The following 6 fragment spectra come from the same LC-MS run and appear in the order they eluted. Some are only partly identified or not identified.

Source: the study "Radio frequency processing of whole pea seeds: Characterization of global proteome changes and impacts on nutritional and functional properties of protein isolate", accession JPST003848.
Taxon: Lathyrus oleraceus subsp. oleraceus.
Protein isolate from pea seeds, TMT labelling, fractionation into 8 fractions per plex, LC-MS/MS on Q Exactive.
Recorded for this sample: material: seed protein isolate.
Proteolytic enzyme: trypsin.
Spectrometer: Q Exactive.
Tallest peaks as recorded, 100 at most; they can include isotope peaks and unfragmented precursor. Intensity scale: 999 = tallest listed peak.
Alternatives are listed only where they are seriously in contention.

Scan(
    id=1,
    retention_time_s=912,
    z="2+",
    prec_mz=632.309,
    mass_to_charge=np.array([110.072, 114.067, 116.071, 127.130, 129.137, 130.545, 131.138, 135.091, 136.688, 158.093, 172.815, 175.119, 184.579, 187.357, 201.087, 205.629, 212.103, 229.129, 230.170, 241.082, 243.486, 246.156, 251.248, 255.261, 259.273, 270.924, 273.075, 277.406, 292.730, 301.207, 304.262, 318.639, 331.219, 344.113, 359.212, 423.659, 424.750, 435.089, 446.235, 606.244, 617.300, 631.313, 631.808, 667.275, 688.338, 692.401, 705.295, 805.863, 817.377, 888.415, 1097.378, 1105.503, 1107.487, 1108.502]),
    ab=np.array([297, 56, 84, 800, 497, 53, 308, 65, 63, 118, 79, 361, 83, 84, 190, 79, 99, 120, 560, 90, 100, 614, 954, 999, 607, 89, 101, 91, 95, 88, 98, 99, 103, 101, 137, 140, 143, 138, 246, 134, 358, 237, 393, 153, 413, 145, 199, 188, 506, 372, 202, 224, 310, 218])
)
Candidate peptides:
#1 (+229.16)-EEEAEAEAR with an M+1 precursor - near certain
Modifications: a TMT 6/10/11-plex tag on the N-terminus | Chemical formula: C48[13C]4H84N13[15N]O22
Peak identities:
- 127.130: reporter
- 246.156: y2+
- 230.170: tag ion
- 817.377: b5+
- 129.137: reporter
- 688.338: b4+
- 631.808: precursor++
- 888.415: b6+
- 175.119: y1+
- 617.300: b3+
- 131.138: reporter
- 446.235: y4+
- 359.212: b1+
- 229.129: y2-NH3+
- 158.093: y1-NH3+
- 331.219: a1+

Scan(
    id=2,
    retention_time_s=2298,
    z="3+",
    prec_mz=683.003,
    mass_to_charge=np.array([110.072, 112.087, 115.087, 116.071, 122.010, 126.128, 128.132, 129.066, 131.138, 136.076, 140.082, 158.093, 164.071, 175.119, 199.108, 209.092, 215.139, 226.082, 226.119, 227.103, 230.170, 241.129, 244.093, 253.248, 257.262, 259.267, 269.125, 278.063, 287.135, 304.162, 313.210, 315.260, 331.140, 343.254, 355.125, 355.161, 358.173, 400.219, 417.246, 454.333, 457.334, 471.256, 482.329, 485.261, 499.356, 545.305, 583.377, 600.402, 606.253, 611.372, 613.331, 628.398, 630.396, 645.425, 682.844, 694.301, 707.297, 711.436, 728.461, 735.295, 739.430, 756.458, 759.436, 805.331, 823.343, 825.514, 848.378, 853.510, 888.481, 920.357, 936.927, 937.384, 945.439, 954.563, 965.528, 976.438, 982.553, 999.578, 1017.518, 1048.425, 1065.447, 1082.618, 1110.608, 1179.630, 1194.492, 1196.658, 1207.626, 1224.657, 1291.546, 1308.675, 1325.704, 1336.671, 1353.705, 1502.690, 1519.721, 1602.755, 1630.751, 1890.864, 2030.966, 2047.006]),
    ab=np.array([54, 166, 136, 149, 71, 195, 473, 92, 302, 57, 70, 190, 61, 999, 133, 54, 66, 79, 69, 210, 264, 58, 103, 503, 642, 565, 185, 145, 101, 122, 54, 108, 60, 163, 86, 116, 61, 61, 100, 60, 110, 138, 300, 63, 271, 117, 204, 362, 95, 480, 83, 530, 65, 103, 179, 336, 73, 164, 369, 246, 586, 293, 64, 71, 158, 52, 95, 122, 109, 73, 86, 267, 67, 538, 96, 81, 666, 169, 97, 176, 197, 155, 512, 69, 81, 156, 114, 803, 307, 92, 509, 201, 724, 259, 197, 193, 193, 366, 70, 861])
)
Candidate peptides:
#1 [+229.1629]-LREQPEQNEC[+45.9877]QLER - very likely
Peak identities:
- 175.119: y1+
- 1224.657: b8+
- 1353.705: b9+
- 982.553: b6+
- 739.430: b4-NH3+
- 954.563: a6+
- 628.398: b3+
- 1110.608: b7+
- 1325.704: a9+
- 611.372: b3-NH3+
- 128.132: reporter
- 728.461: a4+
- 600.402: a3+
- 694.301: y5+
- 1291.546: y10+
- 131.138: reporter
- 482.329: b2-NH3+
- 756.458: b4+
- 499.356: b2+
- 937.384: y7+
- 230.170: tag ion
- 1502.690: b10+
- 227.103: int. PE
- 1336.671: b9-NH3+
- 1065.447: y8+
- 126.128: reporter
- 1602.755: a11+
- 1630.751: b11+
- 158.093: y1-NH3+
- 1048.425: y8-NH3+
- 112.087: immonium R-NH3
- 343.254: b1+
- 823.343: y6+
- 1196.658: a8+
- 1082.618: a7+
- 278.063: int. C[+45.9877]Q
- 199.108: int. PE-CO
- 304.162: y2+
- 853.510: b5+
- 545.305: y4+
- 355.161: int. EQP
- 1207.626: b8-NH3+
- 315.260: a1+
- 244.093: int. NE
- 287.135: y2-NH3+
- 417.246: y3+
- 965.528: b6-NH3+
- 1194.492: y9+
- 226.082: int. NE-H2O
- 920.357: y7-NH3+
- 805.331: y6-H2O+
- 226.119: int. QP
- 400.219: y3-NH3+
- 209.092: int. PE-H2O
- 825.514: a5+

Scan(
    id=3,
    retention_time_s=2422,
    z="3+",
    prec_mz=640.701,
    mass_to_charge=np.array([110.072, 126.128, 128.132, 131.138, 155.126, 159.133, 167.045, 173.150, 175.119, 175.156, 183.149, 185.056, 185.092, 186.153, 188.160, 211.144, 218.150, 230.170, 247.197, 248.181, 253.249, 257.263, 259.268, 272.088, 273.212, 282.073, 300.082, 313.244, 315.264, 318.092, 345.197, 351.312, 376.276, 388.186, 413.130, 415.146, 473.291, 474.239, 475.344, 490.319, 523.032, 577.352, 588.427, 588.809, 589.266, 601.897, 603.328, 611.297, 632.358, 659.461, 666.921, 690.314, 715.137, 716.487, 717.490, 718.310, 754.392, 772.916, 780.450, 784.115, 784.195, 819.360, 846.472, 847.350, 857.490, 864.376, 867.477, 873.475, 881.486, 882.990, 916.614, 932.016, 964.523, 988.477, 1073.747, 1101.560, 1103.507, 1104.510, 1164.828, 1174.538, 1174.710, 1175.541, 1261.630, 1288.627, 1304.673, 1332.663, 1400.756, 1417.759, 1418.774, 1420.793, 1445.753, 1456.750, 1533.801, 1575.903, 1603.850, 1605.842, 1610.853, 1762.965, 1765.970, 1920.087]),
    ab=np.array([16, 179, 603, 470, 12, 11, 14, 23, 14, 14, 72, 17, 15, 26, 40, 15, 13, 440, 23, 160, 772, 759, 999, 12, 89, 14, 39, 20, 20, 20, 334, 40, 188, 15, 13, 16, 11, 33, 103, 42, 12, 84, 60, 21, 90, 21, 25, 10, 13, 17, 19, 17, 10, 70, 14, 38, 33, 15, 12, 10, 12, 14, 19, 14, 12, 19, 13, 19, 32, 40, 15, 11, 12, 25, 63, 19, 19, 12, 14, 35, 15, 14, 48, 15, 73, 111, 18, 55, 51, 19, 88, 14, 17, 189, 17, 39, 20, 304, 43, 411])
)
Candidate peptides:
#1 (+229.16)-N(+0.98)EDEEK(+229.16)GAIVK(+229.16) - near certain
Modifications: a TMT 6/10/11-plex tag on the N-terminus, deamidation on N1, a TMT 6/10/11-plex tag on K6 and a TMT 6/10/11-plex tag on K11 | Chemical formula: C75[13C]12H145N16[15N]3O28
Peak identities:
- 128.132: reporter
- 131.138: reporter
- 230.170: tag ion
- 1920.087: precursor+
- 345.197: b1+
- 1575.903: y10+
- 376.276: y1+
- 126.128: reporter
- 1332.663: b8+
- 475.344: y2+
- 589.266: b3+
- 1445.753: b9+
- 1304.673: a8+
- 716.487: y5+
- 1073.747: y6+
- 588.427: y3+
- 1417.759: a9+
- 1418.774: a9+ 13C
- 1261.630: b7+
- 718.310: b4+
- 474.239: b2+
- 601.897: y7++
- 659.461: y4+
- 690.314: a4+
- 772.916: b10++
- 847.350: b5+
- 819.360: a5+
- 717.490: y5+ 13C

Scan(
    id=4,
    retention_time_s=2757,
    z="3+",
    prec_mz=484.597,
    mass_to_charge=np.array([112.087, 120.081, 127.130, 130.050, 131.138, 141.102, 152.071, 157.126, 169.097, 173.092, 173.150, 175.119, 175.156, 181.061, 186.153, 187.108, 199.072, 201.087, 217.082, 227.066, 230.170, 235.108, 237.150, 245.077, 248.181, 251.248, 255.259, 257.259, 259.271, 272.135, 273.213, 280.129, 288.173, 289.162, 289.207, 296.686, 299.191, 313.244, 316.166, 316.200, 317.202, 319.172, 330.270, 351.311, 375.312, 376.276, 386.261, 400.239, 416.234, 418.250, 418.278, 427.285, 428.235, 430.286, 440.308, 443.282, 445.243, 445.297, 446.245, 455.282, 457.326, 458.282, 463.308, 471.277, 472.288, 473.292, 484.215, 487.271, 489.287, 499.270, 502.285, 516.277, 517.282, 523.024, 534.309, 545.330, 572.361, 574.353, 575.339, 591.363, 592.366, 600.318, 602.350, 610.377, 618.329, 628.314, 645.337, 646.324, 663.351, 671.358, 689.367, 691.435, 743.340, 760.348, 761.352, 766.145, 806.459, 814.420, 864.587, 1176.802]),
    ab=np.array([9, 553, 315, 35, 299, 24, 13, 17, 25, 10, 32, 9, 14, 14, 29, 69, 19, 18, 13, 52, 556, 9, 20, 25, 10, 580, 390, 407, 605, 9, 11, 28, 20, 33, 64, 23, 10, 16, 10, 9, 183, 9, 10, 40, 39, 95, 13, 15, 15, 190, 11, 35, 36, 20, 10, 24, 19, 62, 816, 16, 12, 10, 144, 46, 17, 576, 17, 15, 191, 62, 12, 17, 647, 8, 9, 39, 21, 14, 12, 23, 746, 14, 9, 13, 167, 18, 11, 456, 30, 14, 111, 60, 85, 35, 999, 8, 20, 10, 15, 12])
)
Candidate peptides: unassigned

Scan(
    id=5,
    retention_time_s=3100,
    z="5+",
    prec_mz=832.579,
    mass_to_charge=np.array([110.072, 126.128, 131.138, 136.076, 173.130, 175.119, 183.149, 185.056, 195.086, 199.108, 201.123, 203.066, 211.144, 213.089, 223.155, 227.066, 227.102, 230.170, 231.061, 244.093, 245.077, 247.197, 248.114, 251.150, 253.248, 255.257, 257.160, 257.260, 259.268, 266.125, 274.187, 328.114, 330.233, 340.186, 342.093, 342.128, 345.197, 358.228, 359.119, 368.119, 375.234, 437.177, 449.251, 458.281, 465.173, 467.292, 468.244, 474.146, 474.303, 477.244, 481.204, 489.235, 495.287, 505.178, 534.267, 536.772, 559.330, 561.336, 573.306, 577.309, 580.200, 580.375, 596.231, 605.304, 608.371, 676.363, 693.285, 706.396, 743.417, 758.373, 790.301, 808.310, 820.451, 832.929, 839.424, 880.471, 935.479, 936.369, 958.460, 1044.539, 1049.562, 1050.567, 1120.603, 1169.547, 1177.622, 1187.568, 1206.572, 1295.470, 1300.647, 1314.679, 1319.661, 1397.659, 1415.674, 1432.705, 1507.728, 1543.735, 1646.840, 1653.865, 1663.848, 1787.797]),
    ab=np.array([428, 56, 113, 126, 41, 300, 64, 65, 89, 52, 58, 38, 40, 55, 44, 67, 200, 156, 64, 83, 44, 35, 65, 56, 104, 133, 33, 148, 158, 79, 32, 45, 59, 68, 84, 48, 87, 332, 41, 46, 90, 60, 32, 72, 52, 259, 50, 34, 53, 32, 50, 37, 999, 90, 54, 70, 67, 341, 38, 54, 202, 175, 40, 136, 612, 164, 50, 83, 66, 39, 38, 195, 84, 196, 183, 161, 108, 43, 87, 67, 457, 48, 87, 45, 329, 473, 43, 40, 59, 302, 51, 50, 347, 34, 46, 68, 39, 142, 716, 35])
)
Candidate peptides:
#1 (+229.16)-QHIPDDHDLDQEDDEDDQDPEIHGAPIYDSVTVR with an M+1 precursor - very likely
#2 (+229.16)-QHIPDDHDLDQEDDEDDQ(+0.98)DPEIHGAPIYDSVTVR - long shot
The extra dalton could be deamidation or an isotope peak.
Modifications: a TMT 6/10/11-plex tag on the N-terminus | Chemical formula: C172[13C]4H262N47[15N]O69
Peak identities (best match):
- 495.287: b2+
- 608.371: b3+
- 1187.568: b8+
- 1049.562: y9+
- 110.072: immonium H
- 1415.674: b10+
- 561.336: y5+
- 358.228: b1+
- 1177.622: y11+
- 1314.679: y12+
- 175.119: y1+
- 467.292: a2+
- 580.200: int. PDDHD
- 227.102: int. PE
- 839.424: y7+
- 580.375: a3+
- 676.363: y6+
- 230.170: tag ion
- 1653.865: y15+
- 605.304: int. PEIHGA
- 136.076: immonium Y
- 131.138: reporter
- 935.479: b6+
- 375.234: y3+
- 195.086: int. HG
- 1120.603: y10+
- 820.451: b5+
- 244.093: int. DQ
- 266.125: int. HGA
- 536.772: b7++
- 340.186: int. PEI
- 1543.735: b11+
- 227.066: int. ED-H2O
- 185.056: int. DS-H2O
- 231.061: int. DD
- 183.149: int. IP-CO
- 1300.647: b9+
- 330.233: a1+
- 201.123: int. VT
- 126.128: reporter
- 251.150: int. HI
- 213.089: int. PD
- 534.267: int. PEIHG
- 474.303: y4+
- 199.108: int. PE-CO
- 465.173: int. PDDH
- 468.244: b6++
- 481.204: int. DHDL
- 693.285: int. PDDHDL
- 1397.659: b10-H2O+
- 342.128: int. DPE
- 1050.567: y9+ 13C
- 368.119: int. DDH
- 1169.547: b8-H2O+
- 328.114: int. PDD
- 245.077: int. ED
- 223.155: int. HI-CO
- 173.130: int. VT-CO
- 359.119: int. DDQ
- 211.144: int. IP
- 203.066: int. DS
- 489.235: int. PIYD
- 1787.797: b13+
- 474.146: int. DDQD
- 257.160: y2-NH3+
- 477.244: int. PEIH
- 274.187: y2+

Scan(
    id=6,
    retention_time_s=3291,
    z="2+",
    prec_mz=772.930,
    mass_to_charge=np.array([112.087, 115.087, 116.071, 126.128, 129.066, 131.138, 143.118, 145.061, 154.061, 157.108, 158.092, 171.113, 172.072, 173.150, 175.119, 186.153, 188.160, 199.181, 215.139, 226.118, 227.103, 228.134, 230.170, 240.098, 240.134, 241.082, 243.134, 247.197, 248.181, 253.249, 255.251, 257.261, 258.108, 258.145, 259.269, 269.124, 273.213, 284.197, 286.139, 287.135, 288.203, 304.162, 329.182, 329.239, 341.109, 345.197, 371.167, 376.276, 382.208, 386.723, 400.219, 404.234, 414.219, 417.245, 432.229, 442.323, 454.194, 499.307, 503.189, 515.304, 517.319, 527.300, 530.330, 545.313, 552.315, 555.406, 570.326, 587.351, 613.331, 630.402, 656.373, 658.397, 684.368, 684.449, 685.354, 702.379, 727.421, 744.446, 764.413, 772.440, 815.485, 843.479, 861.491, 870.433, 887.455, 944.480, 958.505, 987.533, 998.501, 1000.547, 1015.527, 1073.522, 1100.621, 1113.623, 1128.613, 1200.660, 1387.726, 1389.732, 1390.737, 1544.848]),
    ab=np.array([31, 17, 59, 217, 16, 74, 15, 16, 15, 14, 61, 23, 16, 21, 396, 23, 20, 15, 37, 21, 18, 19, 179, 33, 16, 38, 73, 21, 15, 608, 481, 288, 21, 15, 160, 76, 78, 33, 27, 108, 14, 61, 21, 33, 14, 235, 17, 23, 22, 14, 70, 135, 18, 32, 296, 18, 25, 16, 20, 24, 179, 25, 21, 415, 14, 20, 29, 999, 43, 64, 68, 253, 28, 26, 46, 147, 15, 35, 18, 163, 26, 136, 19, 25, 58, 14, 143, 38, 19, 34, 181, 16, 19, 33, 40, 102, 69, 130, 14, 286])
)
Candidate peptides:
#1 (+229.16)-DSLINAN(+0.98)GLIER - toss-up
#2 (+229.16)-DSLINAN(+0.98)GIIER - toss-up
I/L variants: identical fragment masses.
Peak identities (best match):
- 587.351: y5+
- 545.313: b3+
- 175.119: y1+
- 432.229: b2+
- 1544.848: precursor+
- 658.397: b4+
- 345.197: b1+
- 126.128: reporter
- 1015.527: b8+
- 517.319: a3+
- 230.170: tag ion
- 702.379: y6+
- 958.505: b7+
- 843.479: b6+
- 404.234: a2+
- 287.135: y2-NH3+
- 1200.660: y11+
- 131.138: reporter
- 243.134: int. IE
- 400.219: y3-NH3+
- 630.402: a4+
- 158.092: y1-NH3+
- 304.162: y2+
- 887.455: y8+
- 685.354: y6-NH3+
- 1128.613: b9+
- 987.533: a8+
- 215.139: int. IE-CO
- 1000.547: y9+
- 1113.623: y10+
- 284.197: int. GLI
- 417.245: y3+
- 112.087: immonium R-NH3
- 570.326: y5-NH3+
- 684.368: y6-H2O+
- 286.139: int. N(+0.98)GL
- 815.485: a6+
- 527.300: b3-H2O+
- 870.433: y8-NH3+
- 171.113: int. GL
- 530.330: y4+
- 998.501: b8-NH3+
- 1100.621: a9+
- 228.134: int. IN
- 764.413: precursor-NH3++
- 414.219: b2-H2O+
- 143.118: int. GL-CO
- 157.108: y1-H2O+